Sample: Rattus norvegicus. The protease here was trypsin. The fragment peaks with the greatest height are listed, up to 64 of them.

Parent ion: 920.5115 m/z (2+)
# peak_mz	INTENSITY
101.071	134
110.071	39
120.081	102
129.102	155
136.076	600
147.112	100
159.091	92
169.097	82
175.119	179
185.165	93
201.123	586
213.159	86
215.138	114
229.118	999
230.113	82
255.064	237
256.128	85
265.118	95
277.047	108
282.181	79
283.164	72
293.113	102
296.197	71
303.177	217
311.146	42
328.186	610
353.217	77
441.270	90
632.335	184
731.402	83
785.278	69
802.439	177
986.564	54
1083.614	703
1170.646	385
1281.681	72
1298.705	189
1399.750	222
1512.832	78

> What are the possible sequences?
DIVLTQSPALAVSLEQR (confident)

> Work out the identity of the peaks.
* 229.118 = b2
* 1083.614 = y10
* 328.186 = b3
* 201.123 = a2
* 1170.646 = y11
* 1399.750 = y13
* 303.177 = y2
* 1298.705 = y12
* 632.335 = y5
* 175.119 = y1
* 802.439 = y7
* 101.071 = imm. Q
* 215.138 = int(LT)
* 185.165 = int(IV-CO)
* 441.270 = b4
* 213.159 = int(IV)
* 256.128 = int(SPA)
* 731.402 = y6
* 230.113 = int(TQ)
* 169.097 = int(PA)
* 282.181 = int(PAL)
* 1512.832 = y14
* 353.217 = int(PALA)
* 1281.681 = y12-NH3
* 986.564 = y9